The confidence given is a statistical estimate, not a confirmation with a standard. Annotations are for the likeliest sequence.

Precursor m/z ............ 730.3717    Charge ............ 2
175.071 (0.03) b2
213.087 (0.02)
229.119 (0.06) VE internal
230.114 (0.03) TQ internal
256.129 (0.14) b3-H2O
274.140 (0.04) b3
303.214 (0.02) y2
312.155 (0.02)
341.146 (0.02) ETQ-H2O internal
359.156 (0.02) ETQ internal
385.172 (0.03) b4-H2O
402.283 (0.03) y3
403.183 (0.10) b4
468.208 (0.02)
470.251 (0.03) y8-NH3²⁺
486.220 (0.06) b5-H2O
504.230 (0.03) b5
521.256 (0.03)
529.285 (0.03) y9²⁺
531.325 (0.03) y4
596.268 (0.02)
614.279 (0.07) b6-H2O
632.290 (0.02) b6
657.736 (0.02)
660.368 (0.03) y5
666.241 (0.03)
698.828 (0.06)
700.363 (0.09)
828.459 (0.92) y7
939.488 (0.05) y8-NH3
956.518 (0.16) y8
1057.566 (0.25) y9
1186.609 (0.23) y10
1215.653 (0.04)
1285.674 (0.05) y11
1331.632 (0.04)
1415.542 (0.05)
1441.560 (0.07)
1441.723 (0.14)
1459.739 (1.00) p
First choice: SSVETQPAEEVRK - 99%
Calculated mass: 1458.7314 Da; Precursor mass error: -1.8 ppm; Matched intensity: 84%; Backbone bonds with an ion: 9 of 12; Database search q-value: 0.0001; Source protein: Band 4.1-like protein 2 (Epb41l2, O70318); Protein positions: 152-164; Precursor neutral mass: 1458.729 Da

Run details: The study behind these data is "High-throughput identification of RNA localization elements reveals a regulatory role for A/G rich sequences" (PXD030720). The analysed material came from Mus musculus. Experimental condition: material: RNA pull-down eluate from differentiated neuronal cell lysate; extract: desthiobiotinylated RNA affinity purification. The protein sample was treated with trypsin for digestion. The instrument used was Q Exactive HF. Where isotope peaks gave a fragment's charge, it was converted to its singly charged m/z.